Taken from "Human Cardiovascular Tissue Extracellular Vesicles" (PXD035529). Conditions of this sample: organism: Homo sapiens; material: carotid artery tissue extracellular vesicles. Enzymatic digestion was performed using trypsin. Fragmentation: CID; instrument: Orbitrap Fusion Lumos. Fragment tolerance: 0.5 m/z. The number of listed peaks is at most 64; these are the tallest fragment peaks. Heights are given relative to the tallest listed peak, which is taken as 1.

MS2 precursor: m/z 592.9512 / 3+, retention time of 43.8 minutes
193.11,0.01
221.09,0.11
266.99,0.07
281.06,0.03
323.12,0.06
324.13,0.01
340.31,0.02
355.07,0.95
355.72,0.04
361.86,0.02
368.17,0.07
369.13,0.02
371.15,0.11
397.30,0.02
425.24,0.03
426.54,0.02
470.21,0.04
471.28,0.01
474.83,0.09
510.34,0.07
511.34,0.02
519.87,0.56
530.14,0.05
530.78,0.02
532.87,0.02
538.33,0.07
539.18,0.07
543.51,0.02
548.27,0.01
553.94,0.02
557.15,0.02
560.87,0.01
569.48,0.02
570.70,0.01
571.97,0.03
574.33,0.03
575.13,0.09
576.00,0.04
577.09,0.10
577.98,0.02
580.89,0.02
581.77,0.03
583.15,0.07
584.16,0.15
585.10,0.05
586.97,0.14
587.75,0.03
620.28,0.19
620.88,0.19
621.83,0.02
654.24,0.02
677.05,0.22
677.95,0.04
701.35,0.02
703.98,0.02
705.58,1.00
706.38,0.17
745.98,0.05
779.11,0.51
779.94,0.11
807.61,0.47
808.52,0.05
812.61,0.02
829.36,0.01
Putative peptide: YGFGLM(diox)QPEHDVPVR
Probability: 90%
Calculated mass: 1775.8301 Da; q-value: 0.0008; Protein's organism: Homo sapiens; Neutral mass: 1775.832 Da; Order not fixed by the main ion series: M6-Q7, P8-D11, P13-R15
Labelled peaks: 221.09 is b2; 368.17 is b3; 369.13 is b3 M+1; 371.15 is y3; 425.24 is b4; 470.21 is y4; 471.28 is y4 M+1; 474.83 is y8^2; 519.87 is y13^3; 538.33 is b5; 586.97 is p-H2O^3; 620.28 is y10^2; 677.05 is y11^2; 705.58 is y12^2; 779.11 is y13^2; 807.61 is y14^2